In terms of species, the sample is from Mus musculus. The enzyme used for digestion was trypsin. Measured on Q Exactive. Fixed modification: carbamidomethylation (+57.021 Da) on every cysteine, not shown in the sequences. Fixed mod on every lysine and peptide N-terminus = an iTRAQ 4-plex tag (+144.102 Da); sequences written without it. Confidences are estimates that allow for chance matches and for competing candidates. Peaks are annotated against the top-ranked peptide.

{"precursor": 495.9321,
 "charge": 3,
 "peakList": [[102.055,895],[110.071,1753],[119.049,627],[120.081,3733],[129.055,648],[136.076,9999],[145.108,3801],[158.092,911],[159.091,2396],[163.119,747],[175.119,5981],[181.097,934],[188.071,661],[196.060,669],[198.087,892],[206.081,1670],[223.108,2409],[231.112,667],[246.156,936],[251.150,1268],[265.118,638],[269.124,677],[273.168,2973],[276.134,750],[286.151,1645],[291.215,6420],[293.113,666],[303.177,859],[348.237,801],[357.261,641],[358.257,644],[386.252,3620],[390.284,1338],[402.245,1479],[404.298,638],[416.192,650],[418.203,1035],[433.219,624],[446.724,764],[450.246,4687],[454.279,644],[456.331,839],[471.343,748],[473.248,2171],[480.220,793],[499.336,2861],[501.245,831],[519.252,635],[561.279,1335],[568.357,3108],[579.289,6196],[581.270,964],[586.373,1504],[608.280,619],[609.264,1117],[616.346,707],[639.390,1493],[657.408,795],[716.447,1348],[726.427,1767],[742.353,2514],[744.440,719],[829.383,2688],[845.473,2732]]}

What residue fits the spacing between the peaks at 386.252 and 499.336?
Spacing 113.084 -> leucine or isoleucine (L/I), residue mass 113.084.

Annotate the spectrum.
175.12: y1, 303.18: y2, 450.25: y3, 579.29: y4, 742.35: y5, 829.38: y6, 273.17: b1, 386.25: b2, 499.34: b3, 586.37: b4, 657.41: b5, 744.44: b6, 158.09: y1-17, 286.15: y2-17, 433.22: y3-17, 561.28: y4-18, 568.36: b4-18, 639.39: b5-18, 726.43: b6-18, 358.26: a2, 471.34: a3, 716.45: a6, 265.12: YE-28 internal, 276.13: FQ internal, 293.11: YE internal, 102.06: E immonium, 120.08: F immonium, 136.08: Y immonium, 145.11: intact tag

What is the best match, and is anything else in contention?
- QLLSASYEFQR - high

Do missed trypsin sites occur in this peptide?
Missed cleavages: none.